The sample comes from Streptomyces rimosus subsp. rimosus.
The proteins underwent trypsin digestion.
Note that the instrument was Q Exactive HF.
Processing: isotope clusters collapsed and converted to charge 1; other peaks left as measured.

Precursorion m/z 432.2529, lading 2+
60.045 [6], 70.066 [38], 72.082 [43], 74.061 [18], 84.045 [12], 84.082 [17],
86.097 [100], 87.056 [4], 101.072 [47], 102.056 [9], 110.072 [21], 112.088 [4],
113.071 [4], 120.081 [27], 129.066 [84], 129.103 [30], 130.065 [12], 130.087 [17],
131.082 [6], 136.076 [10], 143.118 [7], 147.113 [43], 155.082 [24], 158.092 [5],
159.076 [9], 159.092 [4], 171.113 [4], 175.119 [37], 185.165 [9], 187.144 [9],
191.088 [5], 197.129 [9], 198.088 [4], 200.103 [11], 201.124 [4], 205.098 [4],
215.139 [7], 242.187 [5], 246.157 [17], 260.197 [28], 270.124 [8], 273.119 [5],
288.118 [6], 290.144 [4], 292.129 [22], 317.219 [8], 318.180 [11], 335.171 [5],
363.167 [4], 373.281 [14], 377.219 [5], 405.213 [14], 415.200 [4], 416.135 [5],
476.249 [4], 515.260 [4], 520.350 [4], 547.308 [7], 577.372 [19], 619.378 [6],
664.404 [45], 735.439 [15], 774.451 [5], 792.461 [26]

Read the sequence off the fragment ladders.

In neutral form, the 2+ precursor at m/z 432.2529 has a mass of 862.491 Da.

Stepping through the y ions from the C-terminus, beginning from water plus a proton (19.018):
y1 147.113: +128.095 = K
y2 260.197: +113.084 = L/I
y3 373.281: +113.084 = L/I
y4 520.350: +147.069 = F
y5 577.372: +57.022 = G
y6 664.404: +87.032 = S
y7 735.439: +71.035 = A
y8 792.461: +57.022 = G
The gap from the last y ion to the whole peptide (MH+) is 71.04, which corresponds to A

From the N-terminus, the b series, with one proton (1.007) as its origin:
b(n) 129.066: +128.059 = a gap consistent with Q, or A + G
b(n) 200.103: +71.037 = A

Spectrum assigned to AGASGFLLK (calc. 862.491 Da). These steps cannot tell L from I.

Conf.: 99%
Peaks accounted for: 86.097 Imm-L/I, 129.066 b2, 101.072 a2, 664.404 y6, 147.113 y1, 129.103 y1-H2O, 260.197 y2, 120.081 Imm-F, 792.461 y8, 292.129 internal SGF, 577.372 y5, 130.087 y1-NH3, 84.082 Imm-K-NH3, 735.439 y7, 405.213 internal SGFL, 373.281 y3, 318.180 internal GFL, 200.103 b3, 159.076 internal AS, 131.082 internal AS-CO, 60.045 Imm-S, 774.451 y8-H2O, 273.119 internal GASG, 242.187 y2-H2O, 520.350 y4, 363.167 internal ASGF, 205.098 internal GF